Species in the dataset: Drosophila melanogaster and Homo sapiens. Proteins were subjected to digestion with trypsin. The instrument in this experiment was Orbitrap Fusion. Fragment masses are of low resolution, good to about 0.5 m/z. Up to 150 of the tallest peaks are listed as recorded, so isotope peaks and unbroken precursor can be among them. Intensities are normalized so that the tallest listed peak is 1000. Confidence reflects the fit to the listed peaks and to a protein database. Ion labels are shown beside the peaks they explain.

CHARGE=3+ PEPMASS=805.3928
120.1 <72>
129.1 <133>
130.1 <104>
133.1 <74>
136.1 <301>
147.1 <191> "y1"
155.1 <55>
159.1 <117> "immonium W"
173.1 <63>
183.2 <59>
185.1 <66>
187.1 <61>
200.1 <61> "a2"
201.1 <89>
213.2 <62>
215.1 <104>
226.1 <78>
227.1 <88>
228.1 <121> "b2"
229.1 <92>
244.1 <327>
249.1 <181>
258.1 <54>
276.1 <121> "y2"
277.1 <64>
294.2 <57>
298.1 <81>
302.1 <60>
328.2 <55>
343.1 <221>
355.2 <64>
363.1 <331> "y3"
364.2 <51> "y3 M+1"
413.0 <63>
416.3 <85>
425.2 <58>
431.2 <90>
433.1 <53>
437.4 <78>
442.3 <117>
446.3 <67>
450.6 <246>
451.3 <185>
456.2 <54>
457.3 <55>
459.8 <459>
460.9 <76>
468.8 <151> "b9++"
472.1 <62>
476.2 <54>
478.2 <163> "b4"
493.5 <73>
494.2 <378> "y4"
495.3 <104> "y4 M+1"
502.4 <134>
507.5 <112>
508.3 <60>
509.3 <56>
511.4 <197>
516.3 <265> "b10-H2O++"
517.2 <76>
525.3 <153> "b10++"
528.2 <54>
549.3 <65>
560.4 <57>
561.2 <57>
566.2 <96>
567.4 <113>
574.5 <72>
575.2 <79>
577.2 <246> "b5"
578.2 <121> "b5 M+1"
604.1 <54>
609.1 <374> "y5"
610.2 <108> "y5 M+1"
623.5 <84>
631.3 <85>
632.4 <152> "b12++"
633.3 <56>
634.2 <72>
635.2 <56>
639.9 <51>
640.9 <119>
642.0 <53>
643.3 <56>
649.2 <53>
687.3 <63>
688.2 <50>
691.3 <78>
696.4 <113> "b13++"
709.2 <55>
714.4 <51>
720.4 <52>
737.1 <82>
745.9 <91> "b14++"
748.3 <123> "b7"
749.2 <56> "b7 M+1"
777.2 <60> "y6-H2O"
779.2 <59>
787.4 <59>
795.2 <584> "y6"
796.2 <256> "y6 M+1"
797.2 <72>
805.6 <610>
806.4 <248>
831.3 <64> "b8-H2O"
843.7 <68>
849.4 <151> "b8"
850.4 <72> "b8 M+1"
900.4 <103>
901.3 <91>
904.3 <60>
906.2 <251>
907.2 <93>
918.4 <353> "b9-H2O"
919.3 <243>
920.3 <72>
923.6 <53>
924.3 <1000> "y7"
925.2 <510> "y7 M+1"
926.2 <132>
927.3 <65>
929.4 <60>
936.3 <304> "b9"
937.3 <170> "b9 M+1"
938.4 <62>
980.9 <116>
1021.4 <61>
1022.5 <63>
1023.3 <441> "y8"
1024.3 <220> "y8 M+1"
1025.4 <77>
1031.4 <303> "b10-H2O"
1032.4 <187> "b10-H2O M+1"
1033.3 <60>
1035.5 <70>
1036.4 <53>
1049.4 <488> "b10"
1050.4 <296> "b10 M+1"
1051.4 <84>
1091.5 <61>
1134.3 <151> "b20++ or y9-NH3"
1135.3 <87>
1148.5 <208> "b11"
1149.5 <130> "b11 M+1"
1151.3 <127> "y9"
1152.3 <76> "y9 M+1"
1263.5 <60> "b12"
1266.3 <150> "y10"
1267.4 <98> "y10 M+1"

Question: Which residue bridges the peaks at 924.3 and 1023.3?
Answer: Difference 99.0, in line with valine (V) (residue mass 99.1).

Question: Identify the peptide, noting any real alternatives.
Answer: LNIHVGNTSLVDQVEWDMSEK
P(correct): 0.99
Lower-ranked matches: none